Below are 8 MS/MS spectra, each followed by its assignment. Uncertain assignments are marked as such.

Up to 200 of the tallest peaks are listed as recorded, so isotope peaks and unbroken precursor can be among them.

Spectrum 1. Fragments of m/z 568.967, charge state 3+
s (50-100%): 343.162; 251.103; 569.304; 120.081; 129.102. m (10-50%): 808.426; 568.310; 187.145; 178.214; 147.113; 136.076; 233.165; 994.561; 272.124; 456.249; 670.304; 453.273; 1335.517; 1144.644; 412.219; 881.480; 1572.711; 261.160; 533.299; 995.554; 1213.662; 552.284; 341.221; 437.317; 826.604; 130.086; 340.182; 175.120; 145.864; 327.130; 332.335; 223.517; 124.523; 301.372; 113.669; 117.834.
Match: no peptide assigned

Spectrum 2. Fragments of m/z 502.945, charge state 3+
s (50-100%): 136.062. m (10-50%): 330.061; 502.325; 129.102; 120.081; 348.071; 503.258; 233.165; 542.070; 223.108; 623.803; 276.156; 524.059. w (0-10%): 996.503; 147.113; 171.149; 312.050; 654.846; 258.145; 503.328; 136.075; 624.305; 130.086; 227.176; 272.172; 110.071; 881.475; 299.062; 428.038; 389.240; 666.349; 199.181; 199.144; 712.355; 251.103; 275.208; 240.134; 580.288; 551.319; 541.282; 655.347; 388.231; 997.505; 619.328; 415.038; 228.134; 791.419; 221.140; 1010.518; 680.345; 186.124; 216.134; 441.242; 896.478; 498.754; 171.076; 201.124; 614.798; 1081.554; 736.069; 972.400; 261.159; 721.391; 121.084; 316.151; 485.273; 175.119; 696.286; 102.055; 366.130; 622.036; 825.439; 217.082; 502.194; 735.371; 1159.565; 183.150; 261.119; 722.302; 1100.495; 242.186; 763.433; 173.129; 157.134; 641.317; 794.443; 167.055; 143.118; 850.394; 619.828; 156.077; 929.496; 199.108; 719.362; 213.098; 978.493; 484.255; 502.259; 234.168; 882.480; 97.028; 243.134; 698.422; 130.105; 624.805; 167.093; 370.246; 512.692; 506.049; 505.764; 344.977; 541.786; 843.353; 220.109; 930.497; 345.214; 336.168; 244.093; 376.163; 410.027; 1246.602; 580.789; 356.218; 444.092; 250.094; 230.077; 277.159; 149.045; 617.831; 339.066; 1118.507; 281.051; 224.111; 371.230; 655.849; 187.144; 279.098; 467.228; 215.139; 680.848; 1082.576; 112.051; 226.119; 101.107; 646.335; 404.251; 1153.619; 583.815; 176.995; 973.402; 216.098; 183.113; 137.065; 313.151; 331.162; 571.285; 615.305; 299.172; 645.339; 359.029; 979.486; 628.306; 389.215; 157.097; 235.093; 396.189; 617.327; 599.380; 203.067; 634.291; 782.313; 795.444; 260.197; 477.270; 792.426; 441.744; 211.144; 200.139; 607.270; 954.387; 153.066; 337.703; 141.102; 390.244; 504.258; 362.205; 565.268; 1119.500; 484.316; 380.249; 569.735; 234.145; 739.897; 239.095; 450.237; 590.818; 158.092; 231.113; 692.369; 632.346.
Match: unknown

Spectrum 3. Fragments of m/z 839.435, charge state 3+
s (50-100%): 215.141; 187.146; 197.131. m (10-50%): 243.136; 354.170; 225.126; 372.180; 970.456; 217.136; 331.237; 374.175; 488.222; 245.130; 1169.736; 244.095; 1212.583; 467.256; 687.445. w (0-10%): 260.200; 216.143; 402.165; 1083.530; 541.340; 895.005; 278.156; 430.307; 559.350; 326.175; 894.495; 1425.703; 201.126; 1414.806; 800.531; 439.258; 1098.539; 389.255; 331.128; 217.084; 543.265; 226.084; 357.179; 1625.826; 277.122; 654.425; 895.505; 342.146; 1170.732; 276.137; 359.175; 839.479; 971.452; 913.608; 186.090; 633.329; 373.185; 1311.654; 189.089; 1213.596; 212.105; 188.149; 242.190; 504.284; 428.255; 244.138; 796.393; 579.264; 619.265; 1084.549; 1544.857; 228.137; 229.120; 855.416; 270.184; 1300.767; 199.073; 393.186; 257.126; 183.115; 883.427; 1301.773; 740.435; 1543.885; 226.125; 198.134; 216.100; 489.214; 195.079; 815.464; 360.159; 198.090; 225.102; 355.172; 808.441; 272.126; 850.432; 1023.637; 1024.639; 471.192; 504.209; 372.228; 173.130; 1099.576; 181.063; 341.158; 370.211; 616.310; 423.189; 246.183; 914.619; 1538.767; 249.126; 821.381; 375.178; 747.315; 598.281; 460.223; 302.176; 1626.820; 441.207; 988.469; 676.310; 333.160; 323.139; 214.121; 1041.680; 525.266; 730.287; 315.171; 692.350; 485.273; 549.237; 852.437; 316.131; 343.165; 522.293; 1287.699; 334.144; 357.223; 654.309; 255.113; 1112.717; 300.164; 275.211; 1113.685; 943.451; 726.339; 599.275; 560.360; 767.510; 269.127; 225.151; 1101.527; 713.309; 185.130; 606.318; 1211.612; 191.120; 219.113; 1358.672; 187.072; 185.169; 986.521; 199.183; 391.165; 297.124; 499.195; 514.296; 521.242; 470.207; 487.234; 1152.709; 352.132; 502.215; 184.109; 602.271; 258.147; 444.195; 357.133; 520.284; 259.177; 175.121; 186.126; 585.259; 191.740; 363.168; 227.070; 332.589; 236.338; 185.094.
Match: EIELEN(deam)PFENMGAQLLKEVAIK
Conf.: uncertain, 55%
Alternative assignments: EIELENPFENMGAQLLKEVAIK at M+1 - uncertain, 40%
A deamidated peptide is hard to tell from a heavier isotope of the unmodified one.
Fragment assignments (best match): a2 215.141, b2 243.136, b3-18 354.170, b2-18 225.126, b3 372.180, int. PF-28 217.136, y3 331.237, int. PFE 374.175, int. PFEN 488.222, int. PF 245.130, y11 1169.736, int. EN 244.095, b4-18 467.256, y6 687.445, y2 260.200, a2 M+1 216.143, y5-18 541.340, y16^2 M+1 895.005, y4 430.307, y5 559.350, y16^2 894.495, int. EV-28 201.126, y7 800.531, int. EN-18 226.084, int. FE 277.122, y16^2 M+2 895.505, y11 M+1 1170.732, y8 913.608, b3 M+1 373.185, y2-18 242.190, int. KEVA 428.255, b2 M+1 244.138, int. PFENM 619.265, b19-18^2 1084.549, int. EV 229.120, y12 1300.767, int. GAQ 257.126, y12 M+1 1301.773, b2-18 M+1 226.125, int. EN-28 216.100, int. N(deam)PF 360.159, b3-18 M+1 355.172, int. GAQL 370.211, y8 M+1 914.619, int. FE-28 249.126, int. PFE M+1 375.178, y9 1041.680, int. IELE 485.273, int. KEV 357.223, y10 1112.717, y5 M+1 560.360, int. AI 185.130, int. FEN 391.165, y11-17 1152.709, int. KE 258.147

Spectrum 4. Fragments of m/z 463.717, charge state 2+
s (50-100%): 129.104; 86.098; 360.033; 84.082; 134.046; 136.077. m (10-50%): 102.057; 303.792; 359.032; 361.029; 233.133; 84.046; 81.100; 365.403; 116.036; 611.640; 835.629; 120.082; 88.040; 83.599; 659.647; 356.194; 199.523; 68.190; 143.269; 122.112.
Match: unassigned

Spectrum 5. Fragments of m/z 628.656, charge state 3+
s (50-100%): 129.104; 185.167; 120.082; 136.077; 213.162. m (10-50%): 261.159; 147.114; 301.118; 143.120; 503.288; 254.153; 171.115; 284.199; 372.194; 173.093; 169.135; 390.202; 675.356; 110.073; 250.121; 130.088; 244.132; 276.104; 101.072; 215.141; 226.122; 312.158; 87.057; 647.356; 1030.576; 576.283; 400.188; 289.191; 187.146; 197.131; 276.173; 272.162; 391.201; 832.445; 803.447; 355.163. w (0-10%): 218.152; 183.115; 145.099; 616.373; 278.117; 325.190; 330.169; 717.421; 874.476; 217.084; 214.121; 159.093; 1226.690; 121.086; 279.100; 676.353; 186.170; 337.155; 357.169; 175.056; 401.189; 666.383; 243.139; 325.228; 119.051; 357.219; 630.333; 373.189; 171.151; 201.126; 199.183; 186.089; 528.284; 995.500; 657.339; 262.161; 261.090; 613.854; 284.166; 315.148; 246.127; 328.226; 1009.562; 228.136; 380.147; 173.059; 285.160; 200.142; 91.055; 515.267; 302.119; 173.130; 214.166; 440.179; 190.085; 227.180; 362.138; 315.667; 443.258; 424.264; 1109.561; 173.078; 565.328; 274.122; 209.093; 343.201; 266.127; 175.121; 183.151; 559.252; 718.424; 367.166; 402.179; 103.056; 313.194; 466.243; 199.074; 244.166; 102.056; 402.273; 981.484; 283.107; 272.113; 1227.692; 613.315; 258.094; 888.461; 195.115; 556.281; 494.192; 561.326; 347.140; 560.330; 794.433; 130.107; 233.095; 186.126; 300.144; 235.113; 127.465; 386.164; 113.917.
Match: FKDGQVVNYDTLLENK at M+1
Conf.: uncertain, 60%
Alternative assignments: FKDGQVVN(deam)YDTLLENK - outside chance, 25%
A deamidated peptide is hard to tell from a heavier isotope of the unmodified one.
Fragment assignments (best match): y1-18 129.104, F immonium 120.082, Y immonium 136.077, y2 261.159, y1 147.114, int. DGQ 301.118, y4 503.288, y3-18 372.194, y3 390.202, b6 675.356, y1-17 130.088, y2-17 244.132, Q immonium 101.072, int. DTL-18 312.158, N immonium 87.057, a6 647.356, b5 576.283, int. DGQV 400.188, b2 276.173, y3 M+1 391.201, y7 832.445, y5 616.373, int. DTL 330.169, y6 717.421, F immonium M+1 121.086, b6 M+1 676.353, int. DGQV M+1 401.189, b3-18 373.189, b6-18 657.339, y2 M+1 262.161, int. TLL 328.226, int. YDT 380.147, int. GQV 285.160, int. DGQ M+1 302.119, int. YDT-18 362.138, int. DTLL 443.258, y9 1109.561, b5-17 559.252, y6 M+1 718.424, int. VVN 313.194, E immonium 102.056, b8 888.461, int. NYDT 494.192, y1-18 M+1 130.107

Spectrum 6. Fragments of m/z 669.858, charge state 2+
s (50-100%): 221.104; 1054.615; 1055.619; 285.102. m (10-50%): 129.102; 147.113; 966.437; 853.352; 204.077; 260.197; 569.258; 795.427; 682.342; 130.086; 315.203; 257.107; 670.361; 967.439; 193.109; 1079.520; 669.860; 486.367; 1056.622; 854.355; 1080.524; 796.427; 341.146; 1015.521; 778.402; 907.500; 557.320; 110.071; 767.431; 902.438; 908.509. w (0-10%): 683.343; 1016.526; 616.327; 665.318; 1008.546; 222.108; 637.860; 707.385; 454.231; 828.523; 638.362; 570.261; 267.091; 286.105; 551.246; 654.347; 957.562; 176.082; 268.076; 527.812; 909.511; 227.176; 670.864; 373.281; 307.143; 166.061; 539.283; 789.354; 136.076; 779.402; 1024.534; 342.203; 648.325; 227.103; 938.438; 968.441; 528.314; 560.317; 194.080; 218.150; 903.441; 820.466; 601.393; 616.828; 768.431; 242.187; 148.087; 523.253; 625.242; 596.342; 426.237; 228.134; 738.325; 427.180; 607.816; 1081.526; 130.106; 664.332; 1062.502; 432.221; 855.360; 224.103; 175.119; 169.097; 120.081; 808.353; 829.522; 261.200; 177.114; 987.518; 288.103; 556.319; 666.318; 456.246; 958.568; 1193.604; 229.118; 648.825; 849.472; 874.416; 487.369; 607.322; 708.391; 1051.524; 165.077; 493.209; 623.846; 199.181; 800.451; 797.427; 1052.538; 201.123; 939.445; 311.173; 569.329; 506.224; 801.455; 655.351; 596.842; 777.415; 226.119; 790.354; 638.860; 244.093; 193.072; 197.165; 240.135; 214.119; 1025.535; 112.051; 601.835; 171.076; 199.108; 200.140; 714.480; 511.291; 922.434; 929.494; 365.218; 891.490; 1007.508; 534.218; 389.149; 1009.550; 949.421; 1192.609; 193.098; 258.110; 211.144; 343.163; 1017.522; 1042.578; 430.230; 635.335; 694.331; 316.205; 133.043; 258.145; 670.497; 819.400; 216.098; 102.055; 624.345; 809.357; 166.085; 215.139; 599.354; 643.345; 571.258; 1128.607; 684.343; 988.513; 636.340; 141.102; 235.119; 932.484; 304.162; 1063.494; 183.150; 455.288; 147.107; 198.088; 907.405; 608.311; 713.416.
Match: M(ox)HPENLDLLIK
Conf.: secure, 99%
Fragment assignments: b2-64 221.104, y9 1054.615, y9 M+1 1055.619, b2 285.102, y1-18 129.102, y1 147.113, b8 966.437, b7 853.352, y2 260.197, int. PENLD 569.258, int. PENLDL 682.342, y1-17 130.086, a2 257.107, parent^2 M+1 670.361, b8 M+1 967.439, b9 1079.520, parent^2 669.860, y4 486.367, y9 M+2 1056.622, b7 M+1 854.355, b9 M+1 1080.524, int. PEN 341.146, b9-64 1015.521, H immonium 110.071, b8-64 902.438, int. PENLDL M+1 683.343, b9-64 M+1 1016.526, b2-64 M+1 222.108, parent-64^2 637.860, int. PENL 454.231, y7 828.523, parent-64^2 M+1 638.362, int. PENLD M+1 570.261, b2-18 267.091, b2 M+1 286.105, y8 957.562, y9^2 527.812, int. LL 227.176, parent^2 M+2 670.864, y3 373.281, b7-64 789.354, int. LDL 342.203, int. PE 227.103, a8 938.438, b8 M+2 968.441, y9^2 M+1 528.314, b8-64 M+1 903.441, y5 601.393, y2-18 242.187, b5 625.242, y10^2 596.342, int. NL 228.134, b6 738.325, b7^2 427.180, b9 M+2 1081.526, y1-18 M+1 130.106, b9-17 1062.502, b7 M+2 855.360, y7 M+1 829.522, y2 M+1 261.200, int. NLDL 456.246, y8 M+1 958.568, b10 M+1 1193.604, int. LD 229.118, y4 M+1 487.369, a9 1051.524, int. LL-28 199.181, a9 M+1 1052.538, int. LD-28 201.123, a8 M+1 939.445, y10^2 M+1 596.842, b7-64 M+1 790.354, parent-64^2 M+2 638.860, int. EN 244.093, int. PE-28 199.108, int. NL-28 200.140, y6 714.480, b10 1192.609, a2 M+1 258.110, int. NLD 343.163, b9-64 M+2 1017.522, int. EN-28 216.098, E immonium 102.055, int. PENLD M+2 571.258, b10-64 1128.607, int. PENLDL M+2 684.343, int. HP 235.119, b9-17 M+1 1063.494, int. LDLL 455.288

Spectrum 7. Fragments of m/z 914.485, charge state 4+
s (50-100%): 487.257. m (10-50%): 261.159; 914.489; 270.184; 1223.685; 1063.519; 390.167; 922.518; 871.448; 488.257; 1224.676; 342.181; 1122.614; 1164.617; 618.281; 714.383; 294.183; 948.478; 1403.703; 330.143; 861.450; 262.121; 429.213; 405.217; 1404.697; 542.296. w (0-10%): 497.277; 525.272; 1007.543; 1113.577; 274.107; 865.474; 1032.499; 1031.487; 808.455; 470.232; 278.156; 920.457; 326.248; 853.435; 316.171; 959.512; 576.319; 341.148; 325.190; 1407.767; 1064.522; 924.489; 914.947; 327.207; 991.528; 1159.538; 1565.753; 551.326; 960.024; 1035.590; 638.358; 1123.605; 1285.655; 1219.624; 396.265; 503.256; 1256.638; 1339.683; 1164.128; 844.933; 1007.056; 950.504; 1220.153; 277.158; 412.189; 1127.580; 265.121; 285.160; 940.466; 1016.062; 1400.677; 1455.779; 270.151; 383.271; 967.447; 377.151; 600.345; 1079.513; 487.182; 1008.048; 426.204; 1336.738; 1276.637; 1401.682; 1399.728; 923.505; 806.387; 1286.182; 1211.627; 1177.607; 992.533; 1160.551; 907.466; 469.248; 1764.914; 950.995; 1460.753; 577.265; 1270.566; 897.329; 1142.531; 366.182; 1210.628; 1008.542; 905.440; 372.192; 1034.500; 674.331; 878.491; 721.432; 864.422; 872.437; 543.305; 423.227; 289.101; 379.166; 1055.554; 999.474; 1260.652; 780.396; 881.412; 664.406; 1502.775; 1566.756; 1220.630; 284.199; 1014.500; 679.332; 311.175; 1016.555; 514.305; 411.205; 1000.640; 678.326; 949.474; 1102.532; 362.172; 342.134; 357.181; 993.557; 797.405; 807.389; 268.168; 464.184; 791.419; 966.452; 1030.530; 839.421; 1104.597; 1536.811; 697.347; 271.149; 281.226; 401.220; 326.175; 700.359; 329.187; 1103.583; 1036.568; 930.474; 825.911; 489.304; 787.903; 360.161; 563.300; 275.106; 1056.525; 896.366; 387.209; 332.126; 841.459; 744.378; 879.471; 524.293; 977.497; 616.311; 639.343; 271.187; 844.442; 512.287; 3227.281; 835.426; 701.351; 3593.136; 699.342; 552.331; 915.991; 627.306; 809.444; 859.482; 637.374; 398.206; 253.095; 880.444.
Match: unassigned

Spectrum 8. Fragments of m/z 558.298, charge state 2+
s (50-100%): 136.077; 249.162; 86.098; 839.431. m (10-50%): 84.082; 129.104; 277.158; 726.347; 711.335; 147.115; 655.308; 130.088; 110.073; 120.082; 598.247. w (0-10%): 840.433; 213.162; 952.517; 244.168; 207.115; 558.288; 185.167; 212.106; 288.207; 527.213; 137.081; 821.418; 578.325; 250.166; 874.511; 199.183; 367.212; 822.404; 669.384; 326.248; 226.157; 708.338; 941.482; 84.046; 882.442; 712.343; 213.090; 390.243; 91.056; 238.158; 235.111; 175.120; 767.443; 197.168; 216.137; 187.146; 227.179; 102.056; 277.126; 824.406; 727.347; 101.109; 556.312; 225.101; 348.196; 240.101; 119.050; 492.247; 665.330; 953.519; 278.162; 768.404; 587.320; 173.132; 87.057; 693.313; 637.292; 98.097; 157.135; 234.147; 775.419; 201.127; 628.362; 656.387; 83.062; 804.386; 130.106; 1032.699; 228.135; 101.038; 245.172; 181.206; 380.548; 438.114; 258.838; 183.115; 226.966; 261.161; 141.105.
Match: unknown

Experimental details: Taxonomy: Borreliella burgdorferi. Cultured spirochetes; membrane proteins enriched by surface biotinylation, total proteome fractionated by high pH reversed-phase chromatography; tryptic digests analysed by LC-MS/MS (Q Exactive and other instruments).